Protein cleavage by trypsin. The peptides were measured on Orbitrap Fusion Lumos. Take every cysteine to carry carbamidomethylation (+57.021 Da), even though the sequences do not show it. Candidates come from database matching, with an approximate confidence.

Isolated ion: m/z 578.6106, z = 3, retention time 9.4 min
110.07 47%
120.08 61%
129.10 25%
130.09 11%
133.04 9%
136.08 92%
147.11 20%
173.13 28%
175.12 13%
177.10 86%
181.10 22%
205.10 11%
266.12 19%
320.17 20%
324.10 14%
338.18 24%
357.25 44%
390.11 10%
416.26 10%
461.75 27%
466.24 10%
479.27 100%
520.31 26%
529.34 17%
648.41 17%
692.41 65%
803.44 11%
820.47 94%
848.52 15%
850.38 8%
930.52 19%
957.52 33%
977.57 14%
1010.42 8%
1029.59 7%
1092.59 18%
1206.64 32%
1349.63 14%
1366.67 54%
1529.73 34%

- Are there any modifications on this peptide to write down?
  Nope.

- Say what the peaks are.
  136.08 = imm Y | 177.10 = a_2 | 120.08 = imm F | 1366.67 = y_11 | 357.25 = y_3 | 1529.73 = y_12 | 1206.64 = y_10 | 520.31 = y_4 | 129.10 = y_1-18 | 147.11 = y_1 | 1092.59 = y_9 | 648.41 = y_5 | 848.52 = y_7 | 324.10 = internal YC | 1349.63 = y_11-17 | 977.57 = y_8 | 205.10 = b_2 | 130.09 = y_1-17 | 390.11 = internal CND | 133.04 = imm C(cam)

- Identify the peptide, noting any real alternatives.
  1. GFYCNDESIKYPLK [99%]

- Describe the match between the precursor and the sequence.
  Expected m/z 578.6116; deviation -1.8 ppm.

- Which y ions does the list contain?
  y1, y3, y4, y5, y7, y8, y9, y10, y11 and y12.

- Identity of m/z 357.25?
  That peak, m/z 357.25, is y_3: the last 3 residues (PLK), charge 1+.